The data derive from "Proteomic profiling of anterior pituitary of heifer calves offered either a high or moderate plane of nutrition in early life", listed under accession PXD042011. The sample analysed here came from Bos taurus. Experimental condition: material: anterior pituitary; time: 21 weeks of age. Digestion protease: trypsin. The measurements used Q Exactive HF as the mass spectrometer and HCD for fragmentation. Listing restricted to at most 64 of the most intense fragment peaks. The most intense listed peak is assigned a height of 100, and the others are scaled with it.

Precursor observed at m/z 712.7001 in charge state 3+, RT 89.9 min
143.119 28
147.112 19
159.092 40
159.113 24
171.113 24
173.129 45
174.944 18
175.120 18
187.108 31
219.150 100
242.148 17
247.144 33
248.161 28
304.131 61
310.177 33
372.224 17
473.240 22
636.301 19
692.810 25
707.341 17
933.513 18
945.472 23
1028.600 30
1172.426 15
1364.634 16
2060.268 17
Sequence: VFSEIDRMPQLLAYYYK [probable, 90%]
Formula: C101H150N22O27S
Theoretical neutral mass: 2135.0761 Da
Matched intensity: 39%
Bond coverage: 7 of 16
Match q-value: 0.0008
Protein: Conserved oligomeric Golgi complex subunit 7 (COG7, A2VDR8)
Protein positions: 210-226
Protein's organism: Bos taurus
Assigned peaks:
143.119 28 none
147.112 19 y1
159.092 40 none
159.113 24 none
171.113 24 none
173.129 45 none
174.944 18 none
175.120 18 none
187.108 31 none
219.150 100 a2
242.148 17 none
247.144 33 b2
248.161 28 none
304.131 61 none
310.177 33 y2
372.224 17 none
473.240 22 y3
636.301 19 y4
692.810 25 none
707.341 17 y5
933.513 18 y7
945.472 23 y15++
1028.600 30 none
1172.426 15 none
1364.634 16 none
2060.268 17 none